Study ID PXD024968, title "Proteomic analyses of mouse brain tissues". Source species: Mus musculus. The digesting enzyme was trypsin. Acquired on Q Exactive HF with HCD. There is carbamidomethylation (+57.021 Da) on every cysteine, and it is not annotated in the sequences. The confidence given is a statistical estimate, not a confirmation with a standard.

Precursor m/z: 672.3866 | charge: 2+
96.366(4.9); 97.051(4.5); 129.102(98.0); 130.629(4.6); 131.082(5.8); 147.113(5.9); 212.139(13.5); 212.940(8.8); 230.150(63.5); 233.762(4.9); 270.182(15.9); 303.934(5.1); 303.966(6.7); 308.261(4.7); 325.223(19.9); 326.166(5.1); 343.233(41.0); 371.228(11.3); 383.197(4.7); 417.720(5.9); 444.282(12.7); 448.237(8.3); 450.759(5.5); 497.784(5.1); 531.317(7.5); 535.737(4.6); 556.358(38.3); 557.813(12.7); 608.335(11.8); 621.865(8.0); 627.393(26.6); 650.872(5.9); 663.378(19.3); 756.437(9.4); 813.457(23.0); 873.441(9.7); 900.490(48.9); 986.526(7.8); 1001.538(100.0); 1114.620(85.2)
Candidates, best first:
1. TKLTSGEAPGVRK [confident]
Calculated mass: 1342.7569 Da
Error: +1.3 ppm
Matched intensity: 81%
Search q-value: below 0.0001
Protein: Titin (Ttn, A2ASS6)
Species: Mus musculus
Observed mass: 1342.759 Da
Order taken from the database: P9-R12
Labelled peaks:
| m/z | ion |
|---|---|
| 129.102 | y1-18 |
| 147.113 | y1 |
| 212.139 | b2-18 |
| 230.150 | b2 |
| 325.223 | b3-18 |
| 343.233 | b3 |
| 444.282 | b4 |
| 531.317 | b5 |
| 556.358 | y5 |
| 557.813 | y11^2 |
| 621.865 | y12^2 |
| 627.393 | y6 |
| 663.378 | p-18^2 |
| 756.437 | y7 |
| 813.457 | y8 |
| 900.490 | y9 |
| 1001.538 | y10 |
| 1114.620 | y11 |